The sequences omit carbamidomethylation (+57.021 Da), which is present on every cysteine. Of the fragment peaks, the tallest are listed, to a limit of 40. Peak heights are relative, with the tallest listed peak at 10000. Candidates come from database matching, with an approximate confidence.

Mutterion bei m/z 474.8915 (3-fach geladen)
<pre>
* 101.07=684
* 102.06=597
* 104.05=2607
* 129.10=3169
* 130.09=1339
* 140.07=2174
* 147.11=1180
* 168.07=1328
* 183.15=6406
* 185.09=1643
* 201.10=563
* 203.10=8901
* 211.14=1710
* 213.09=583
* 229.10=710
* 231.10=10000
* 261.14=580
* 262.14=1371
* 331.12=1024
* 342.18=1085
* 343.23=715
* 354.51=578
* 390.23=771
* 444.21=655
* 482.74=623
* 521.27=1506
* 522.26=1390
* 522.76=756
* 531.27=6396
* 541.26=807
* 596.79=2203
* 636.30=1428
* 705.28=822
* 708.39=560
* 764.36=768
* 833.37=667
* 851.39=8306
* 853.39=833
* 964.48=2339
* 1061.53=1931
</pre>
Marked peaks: 147.11 [y(1)] | 262.14 [y(2)] | 390.23 [y(3)] | 521.27 [y(4)] | 261.14 [y(4)++] | 636.30 [y(5)] | 764.36 [y(6)] | 851.39 [y(7)] | 964.48 [y(8)] | 482.74 [y(8)++] | 1061.53 [y(9)] | 531.27 [y(9)++] | 354.51 [y(9)+++] | 596.79 [y(10)++] | 231.10 [b(2)] | 129.10 [y(1)-H2O] | 130.09 [y(1)-NH3] | 833.37 [y(7)-H2O] | 522.26 [y(9)-H2O++] | 522.76 [y(9)-NH3++] | 213.09 [b(2)-H2O] | 203.10 [a(2)] | 183.15 [internal PI-CO] | 201.10 [internal MP-CO] | 211.14 [internal PI] | 229.10 [internal MP] | 331.12 [internal SQD] | 342.18 [internal MPI] | 444.21 [internal ISQD] | 541.26 [internal PISQD] | 101.07 [imm Q] | 102.06 [imm E] | 104.05 [imm M]
Proposed peptide: TEMPISQDMKDK - 99%
Modified residues: none
Elemental formula: C58H99N15O22S2
Mass error: -0.3 ppm
Matched intensity: 90%
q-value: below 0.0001
Protein's organism: Bacillus atrophaeus
Precursor neutral mass: 1421.653 Da
Order not shown by the fragments: T1-E2

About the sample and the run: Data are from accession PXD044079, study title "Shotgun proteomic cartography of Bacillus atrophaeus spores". The biological material was derived from Bacillus atrophaeus ATCC 9372. The sample: strain: ATCC 9372; material: spores; extract: SDS-PAGE single band, trypsin digest. Enzymatic digestion was performed using trypsin. MS/MS acquired on Q Exactive HF.